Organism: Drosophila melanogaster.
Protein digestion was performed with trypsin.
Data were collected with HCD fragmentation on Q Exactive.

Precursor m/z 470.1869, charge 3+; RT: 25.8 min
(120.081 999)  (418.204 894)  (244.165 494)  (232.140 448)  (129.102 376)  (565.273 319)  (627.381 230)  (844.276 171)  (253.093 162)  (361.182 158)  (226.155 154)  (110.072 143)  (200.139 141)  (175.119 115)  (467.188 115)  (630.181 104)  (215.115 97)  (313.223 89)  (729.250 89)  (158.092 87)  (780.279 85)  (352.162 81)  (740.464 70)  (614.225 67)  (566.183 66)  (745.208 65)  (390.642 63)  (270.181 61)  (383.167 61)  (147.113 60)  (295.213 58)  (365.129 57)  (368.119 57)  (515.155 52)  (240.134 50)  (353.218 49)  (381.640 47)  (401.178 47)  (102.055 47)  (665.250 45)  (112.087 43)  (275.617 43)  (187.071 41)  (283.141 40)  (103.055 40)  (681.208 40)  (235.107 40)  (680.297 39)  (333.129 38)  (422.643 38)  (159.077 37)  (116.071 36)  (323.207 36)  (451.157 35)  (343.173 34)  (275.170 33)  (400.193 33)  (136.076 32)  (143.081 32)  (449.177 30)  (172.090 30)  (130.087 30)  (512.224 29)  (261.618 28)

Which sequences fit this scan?
VDHDM(ox)DDFGEGR (very strong)

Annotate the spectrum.
175.12 -> y1 +R, 232.14 -> y2 +G, 361.18 -> y3 +E, 418.20 -> y4 +G, 565.27 -> y5 +F, 283.14 -> y5 2+, 680.30 -> y6 +D, 352.16 -> b3 +VDH, 467.19 -> b4 +D, 614.23 -> b5 +M(ox), 729.25 -> b6 +D, 365.13 -> b6 2+, 844.28 -> b7 +D, 422.64 -> b7 2+, 158.09 -> y1-NH3, 215.12 -> y2-NH3, 343.17 -> y3-H2O, 172.09 -> y3-H2O 2+, 400.19 -> y4-H2O, 401.18 -> y4-NH3, 449.18 -> b4-H2O, 665.25 -> b6-CH4SO, 780.28 -> b7-CH4SO, 159.08 -> internal-GE-CO, 187.07 -> internal-GE, 253.09 -> internal-DH, 368.12 -> internal-DHD, 515.16 -> internal-DHDM(ox), 102.06 -> immonium E, 110.07 -> immonium H, 112.09 -> immonium R-NH3, 120.08 -> immonium F

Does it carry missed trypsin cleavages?
Missed cleavages: none.

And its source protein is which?
LD23187p (Dmel\CG6686, Q95TU2), residues 445 to 456; the same sequence is also encoded elsewhere (other genes: 1).